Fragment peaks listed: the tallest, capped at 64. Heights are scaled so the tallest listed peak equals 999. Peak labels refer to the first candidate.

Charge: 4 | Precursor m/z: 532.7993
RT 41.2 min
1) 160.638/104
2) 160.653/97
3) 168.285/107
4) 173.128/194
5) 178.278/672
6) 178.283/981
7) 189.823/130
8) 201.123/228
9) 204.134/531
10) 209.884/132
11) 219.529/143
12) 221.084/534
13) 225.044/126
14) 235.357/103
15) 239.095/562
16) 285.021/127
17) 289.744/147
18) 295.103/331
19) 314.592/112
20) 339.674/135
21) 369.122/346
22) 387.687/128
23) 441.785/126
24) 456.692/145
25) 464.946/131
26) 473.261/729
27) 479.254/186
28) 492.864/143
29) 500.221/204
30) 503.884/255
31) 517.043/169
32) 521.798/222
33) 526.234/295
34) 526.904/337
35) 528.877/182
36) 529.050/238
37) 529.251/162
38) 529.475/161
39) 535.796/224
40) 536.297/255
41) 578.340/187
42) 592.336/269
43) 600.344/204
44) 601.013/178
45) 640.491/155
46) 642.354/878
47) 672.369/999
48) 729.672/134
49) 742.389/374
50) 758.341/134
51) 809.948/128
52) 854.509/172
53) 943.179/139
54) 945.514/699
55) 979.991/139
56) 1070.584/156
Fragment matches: y2 +GK 204.13; y8 945.51; y8++ 473.26; y15+++ 600.34; y17+++ +SE 672.37; b2 +LS 201.12; b8++ 479.25; b9 +I 1070.58; b9++ 535.80; b10++ +L 592.34; b16+++ 642.35; a2 173.13; internal PYLRPD 742.39; b9++ isotope 536.30
Call: LSEVRKEDILPYLRPDGK
Confidence: fairly high, 90%
Other contenders: none
Modifications: none
Elemental formula: C95H158N26O29
Mass error: -0.3 ppm
Intensity explained: 39%
Backbone bonds with an ion: 7 of 17
Protein: S-adenosylmethionine synthase (metK, P54419)
Observed mass: 2127.168 Da

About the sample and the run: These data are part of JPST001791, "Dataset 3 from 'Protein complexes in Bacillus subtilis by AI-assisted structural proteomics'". The sample analysed here came from Bacillus subtilis subsp. subtilis str. 168. Recorded for this sample: strain: 168; material: cells, soluble proteome; treatment: in-cell crosslinking with DSSO; extract: crosslinked peptides enriched by cation exchange and size exclusion chromatography. Protease: trypsin. Instrument = Orbitrap Fusion Lumos.